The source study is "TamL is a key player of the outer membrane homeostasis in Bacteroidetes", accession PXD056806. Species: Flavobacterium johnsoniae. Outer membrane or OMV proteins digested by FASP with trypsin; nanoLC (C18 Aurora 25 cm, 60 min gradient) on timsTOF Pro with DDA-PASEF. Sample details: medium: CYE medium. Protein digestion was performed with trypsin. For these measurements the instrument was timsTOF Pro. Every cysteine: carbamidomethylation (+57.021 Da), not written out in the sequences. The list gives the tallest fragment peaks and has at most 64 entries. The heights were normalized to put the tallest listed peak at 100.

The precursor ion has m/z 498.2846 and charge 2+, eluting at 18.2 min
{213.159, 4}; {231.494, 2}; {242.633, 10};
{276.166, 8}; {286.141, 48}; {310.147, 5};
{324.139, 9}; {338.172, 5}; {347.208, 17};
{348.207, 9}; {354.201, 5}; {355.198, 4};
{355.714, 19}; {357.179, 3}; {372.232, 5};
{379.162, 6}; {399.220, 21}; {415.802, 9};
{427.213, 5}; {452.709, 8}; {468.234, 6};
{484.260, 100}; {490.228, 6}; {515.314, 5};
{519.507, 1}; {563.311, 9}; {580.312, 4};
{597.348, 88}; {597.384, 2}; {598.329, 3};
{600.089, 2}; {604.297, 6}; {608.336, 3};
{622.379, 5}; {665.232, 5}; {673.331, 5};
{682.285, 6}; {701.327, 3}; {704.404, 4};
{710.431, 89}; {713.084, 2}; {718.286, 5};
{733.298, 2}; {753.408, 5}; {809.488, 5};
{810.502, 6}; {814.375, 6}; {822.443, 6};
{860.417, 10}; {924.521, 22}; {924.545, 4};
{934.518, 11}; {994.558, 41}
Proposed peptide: ADVIIHATR
Chance of being right: 0.99
Could also be: none close
Calculated monoisotopic mass: 994.5560 Da; Intensity explained: 65%; Bond coverage: 7 of 8; Measured neutral mass: 994.555 Da; Stretches of unproven order: T8-R9
Peak annotations: 276.17 [y2], 347.21 [y3], 484.26 [y4], 242.63 [y4²⁺], 597.35 [y5], 710.43 [y6], 355.71 [y6²⁺], 809.49 [y7], 924.52 [y8], 286.14 [b3], 399.22 [b4], 580.31 [y5-NH3], 213.16 [VI internal], 310.15 [HAT internal]